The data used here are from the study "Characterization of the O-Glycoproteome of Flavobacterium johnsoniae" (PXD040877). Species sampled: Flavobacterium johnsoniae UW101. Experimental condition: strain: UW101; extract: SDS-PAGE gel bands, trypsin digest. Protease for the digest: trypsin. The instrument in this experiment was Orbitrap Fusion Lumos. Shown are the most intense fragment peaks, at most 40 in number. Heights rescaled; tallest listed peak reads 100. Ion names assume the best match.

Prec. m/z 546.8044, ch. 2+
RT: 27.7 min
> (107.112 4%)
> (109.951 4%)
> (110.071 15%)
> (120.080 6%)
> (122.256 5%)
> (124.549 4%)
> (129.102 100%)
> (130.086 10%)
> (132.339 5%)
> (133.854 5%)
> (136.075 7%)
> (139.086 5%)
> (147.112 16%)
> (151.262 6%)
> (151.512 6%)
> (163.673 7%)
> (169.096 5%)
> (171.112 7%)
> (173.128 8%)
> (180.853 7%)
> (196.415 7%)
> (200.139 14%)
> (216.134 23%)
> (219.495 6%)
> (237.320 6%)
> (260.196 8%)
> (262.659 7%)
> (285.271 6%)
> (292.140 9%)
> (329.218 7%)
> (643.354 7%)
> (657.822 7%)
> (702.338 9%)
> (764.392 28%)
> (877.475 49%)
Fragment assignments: y1 +K at 147.112 | y2 +L at 260.196 | y6 at 764.392 | y7 +L at 877.475 | b2 +SK at 216.134 | b3 +L at 329.218 | y1-H2O at 129.102 | y1-NH3 at 130.086 | F immonium at 120.080
Suggested sequence: SKLNFNELK, high, 98%
PTMs: none; Chemical formula: C49H81N13O15; Calculated monoisotopic mass: 1091.5975 Da; Precursor error: -3.0 ppm; Bond coverage: 4 of 8; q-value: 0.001; From protein: Hypothetical lipoprotein (Fjoh_0661, A5FM69)